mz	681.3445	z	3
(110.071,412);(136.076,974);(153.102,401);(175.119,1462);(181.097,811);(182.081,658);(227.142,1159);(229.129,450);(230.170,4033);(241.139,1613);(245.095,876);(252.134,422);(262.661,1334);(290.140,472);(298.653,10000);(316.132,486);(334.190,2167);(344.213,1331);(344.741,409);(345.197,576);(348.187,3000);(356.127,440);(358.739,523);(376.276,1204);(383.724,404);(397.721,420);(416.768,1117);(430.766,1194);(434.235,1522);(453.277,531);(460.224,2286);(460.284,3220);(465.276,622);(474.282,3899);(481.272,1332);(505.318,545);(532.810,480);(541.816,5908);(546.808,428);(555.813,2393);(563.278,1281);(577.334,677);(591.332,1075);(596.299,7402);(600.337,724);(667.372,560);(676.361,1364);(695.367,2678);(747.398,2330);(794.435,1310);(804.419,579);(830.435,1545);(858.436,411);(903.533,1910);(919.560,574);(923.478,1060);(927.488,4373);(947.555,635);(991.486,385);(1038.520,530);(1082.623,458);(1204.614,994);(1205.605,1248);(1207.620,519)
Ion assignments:
- y1, 175.119
- y4, 434.235
- y5, 563.278
- y6, 676.361
- y7, 747.398
- y9, 991.486
- b1, 344.213
- b2, 481.272
- b2^2+, 241.139
- b3, 596.299
- b3^2+, 298.653
- b4, 695.367
- b4^2+, 348.187
- b5, 794.435
- b5^2+, 397.721
- b6, 923.478
- y2-NH3, 229.129
- y8-CH4SO, 830.435
- y9-CH4SO, 927.488
- b3-NH3^2+, 290.140
- a2, 453.277
- a4, 667.372
- internal PM(ox), 245.095
- internal PM(ox)A, 316.132
- Imm-H, 110.071
- whole tag, 230.170
Candidate sequences:
1. (tmt)-NHDVVEQPM(ox)ALESTAR (confidence 99%)
Mods: a TMT 6/10/11-plex tag on the N-terminus and oxidation on M9
Calculated monoisotopic mass: 2041.0101 Da
Mass error: +0.7 ppm
Share of listed intensity explained: 54%
Cleavages seen: 12 of 15

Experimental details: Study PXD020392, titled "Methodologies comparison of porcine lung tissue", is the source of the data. Sample origin: Sus scrofa domesticus. Recorded for this sample: material: lung tissue; tmt mix: control and hydrogen sulfide inhalation lung samples; fraction: fraction 4. Proteins were cut into peptides with trypsin. Which instrument and fragmentation? Orbitrap Fusion Lumos and HCD.